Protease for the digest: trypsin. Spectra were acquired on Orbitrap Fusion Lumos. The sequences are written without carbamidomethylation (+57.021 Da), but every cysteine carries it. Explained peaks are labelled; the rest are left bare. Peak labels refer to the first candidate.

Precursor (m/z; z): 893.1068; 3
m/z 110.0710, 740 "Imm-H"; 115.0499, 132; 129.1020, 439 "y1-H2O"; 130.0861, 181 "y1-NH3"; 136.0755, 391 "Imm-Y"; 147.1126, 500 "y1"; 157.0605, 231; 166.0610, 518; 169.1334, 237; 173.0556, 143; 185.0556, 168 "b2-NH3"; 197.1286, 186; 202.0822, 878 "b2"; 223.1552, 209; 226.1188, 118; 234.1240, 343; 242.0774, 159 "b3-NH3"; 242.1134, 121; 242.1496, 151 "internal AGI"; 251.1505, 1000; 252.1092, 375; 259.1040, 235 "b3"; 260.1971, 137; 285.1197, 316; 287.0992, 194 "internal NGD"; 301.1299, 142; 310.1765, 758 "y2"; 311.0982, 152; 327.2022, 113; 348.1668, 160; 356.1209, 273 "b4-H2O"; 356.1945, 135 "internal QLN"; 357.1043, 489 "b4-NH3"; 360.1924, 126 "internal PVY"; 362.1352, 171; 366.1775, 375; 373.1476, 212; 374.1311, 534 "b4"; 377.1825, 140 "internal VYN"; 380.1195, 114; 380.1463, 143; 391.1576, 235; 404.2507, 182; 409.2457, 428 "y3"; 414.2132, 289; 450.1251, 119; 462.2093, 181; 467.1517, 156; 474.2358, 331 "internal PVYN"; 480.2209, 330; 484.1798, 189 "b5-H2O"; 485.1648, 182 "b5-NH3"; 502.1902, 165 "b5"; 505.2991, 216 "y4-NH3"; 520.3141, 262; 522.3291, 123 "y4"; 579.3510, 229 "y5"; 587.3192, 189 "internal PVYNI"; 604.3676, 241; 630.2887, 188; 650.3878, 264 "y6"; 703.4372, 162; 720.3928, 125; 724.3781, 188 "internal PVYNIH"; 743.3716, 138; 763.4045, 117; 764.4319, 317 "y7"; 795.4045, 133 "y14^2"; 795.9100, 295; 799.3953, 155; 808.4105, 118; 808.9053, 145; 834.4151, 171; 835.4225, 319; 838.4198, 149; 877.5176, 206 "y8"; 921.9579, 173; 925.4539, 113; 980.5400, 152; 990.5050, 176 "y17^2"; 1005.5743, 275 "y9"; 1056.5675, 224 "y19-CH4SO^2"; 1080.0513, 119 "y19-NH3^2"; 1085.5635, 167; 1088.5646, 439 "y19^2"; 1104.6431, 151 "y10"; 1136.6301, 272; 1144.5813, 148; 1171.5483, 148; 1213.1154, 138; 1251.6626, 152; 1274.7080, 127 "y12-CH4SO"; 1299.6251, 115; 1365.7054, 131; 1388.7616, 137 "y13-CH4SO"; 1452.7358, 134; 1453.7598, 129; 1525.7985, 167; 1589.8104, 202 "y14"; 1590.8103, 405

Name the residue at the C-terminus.
Lysine (K).

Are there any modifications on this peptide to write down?
Yes. Mods: oxidation on M14.

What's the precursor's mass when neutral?
With 1.00728 as the proton mass, (m/z − 1.00728) × 3 = 2676.299 Da.

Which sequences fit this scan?
SNGDQPVYNIHNSM[+15.9949]VQLNAGIVYK, near certain

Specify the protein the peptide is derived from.
Major outer membrane protein OmpA (PI172_1321, A0AAD1F7C5), residues 219 to 242; it is shared, with other genes numbering 11.